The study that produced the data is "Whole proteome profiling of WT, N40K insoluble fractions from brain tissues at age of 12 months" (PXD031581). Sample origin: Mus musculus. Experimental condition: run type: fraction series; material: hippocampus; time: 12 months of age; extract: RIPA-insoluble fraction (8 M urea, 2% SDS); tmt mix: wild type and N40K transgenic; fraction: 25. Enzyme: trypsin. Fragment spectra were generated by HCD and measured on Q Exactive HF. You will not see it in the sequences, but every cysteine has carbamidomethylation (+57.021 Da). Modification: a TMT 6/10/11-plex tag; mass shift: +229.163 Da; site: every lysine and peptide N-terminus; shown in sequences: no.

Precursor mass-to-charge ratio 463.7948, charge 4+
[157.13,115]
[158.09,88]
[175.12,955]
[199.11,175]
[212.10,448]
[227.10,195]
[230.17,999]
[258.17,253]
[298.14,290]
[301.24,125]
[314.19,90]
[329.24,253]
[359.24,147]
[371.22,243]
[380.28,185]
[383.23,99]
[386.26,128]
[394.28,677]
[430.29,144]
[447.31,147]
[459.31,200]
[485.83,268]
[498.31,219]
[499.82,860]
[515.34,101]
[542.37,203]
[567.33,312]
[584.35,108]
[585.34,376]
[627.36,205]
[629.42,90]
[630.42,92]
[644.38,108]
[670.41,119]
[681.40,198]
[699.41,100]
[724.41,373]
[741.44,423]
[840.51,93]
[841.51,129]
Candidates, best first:
- VTKPNIPEAIRR (prob. 99%)
Elemental formula: C77[13C]8H148N22[15N]2O21 | Monoisotopic mass: 1851.1460 Da | Explained intensity: 76% | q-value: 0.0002 | Organism: Mus musculus | Precursor neutral mass: 1851.150 Da | Order taken from the database: P4-N5, A9-R11
Ions assigned: 158.09 (y1-NH3), 175.12 (y1), 199.11 (int. PE-CO), 212.10 (int. PN), 227.10 (int. PE), 230.17 (tag ion), 258.17 (y4^2+), 298.14 (int. PEA), 301.24 (a1), 314.19 (y2-NH3), 329.24 (b1), 371.22 (y6^2+), 394.28 (b3^2+), 430.29 (b2), 459.31 (int. TK), 498.31 (y4-NH3), 499.82 (b5^2+), 515.34 (y4), 567.33 (int. PEAIR), 627.36 (y5-NH3), 644.38 (y5), 670.41 (int. TKPN), 724.41 (y6-NH3), 741.44 (y6)